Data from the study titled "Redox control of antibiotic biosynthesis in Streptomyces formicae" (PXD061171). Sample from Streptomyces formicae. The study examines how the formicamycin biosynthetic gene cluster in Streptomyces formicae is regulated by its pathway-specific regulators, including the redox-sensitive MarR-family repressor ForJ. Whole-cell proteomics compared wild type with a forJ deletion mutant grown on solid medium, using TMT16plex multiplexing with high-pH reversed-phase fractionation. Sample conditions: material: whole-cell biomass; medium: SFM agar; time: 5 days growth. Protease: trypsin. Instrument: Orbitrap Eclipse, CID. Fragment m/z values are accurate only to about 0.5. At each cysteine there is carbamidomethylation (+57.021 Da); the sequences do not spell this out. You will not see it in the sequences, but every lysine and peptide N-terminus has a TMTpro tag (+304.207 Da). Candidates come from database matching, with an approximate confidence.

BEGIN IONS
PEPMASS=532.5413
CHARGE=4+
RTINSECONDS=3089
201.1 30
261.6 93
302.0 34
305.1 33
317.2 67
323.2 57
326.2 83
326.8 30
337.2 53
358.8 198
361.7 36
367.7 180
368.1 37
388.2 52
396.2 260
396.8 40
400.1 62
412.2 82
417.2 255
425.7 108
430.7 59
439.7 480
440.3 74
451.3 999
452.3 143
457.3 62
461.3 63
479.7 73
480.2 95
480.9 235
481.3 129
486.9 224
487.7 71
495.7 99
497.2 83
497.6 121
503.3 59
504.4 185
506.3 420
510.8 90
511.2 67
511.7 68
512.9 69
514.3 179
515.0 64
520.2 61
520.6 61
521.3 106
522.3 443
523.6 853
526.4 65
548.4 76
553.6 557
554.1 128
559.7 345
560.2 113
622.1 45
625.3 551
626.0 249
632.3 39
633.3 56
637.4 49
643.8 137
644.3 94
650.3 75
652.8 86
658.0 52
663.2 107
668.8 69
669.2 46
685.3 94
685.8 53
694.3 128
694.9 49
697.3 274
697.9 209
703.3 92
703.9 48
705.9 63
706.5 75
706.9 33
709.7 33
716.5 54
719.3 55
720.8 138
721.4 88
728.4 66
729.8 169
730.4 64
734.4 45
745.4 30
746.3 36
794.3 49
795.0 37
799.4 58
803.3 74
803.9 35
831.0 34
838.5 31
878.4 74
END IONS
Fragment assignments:
m/z 451.3: y1
m/z 625.3: y9^2+
m/z 439.7: b7^2+
m/z 522.3: y2
m/z 697.3: y11^2+
m/z 504.4: y2-H2O
m/z 452.3: y1 M+1
m/z 663.2: b4
m/z 703.3: b12^2+
m/z 652.8: b11^2+
m/z 326.2: y3^2+
m/z 412.2: y5^2+
m/z 548.4: b3
m/z 878.4: b7
m/z 734.4: b5
Candidates: {"ATADAGSPETVTAEAK": 0.99}
PTMs: only the fixed ones | Calculated monoisotopic mass: 2126.1352 Da | Precursor error: +0.4 ppm | Bond coverage: 9 of 15 | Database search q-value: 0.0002 | Neutral mass: 2126.136 Da | Stretches of unproven order: A1-A3, G6-S7, P8-V11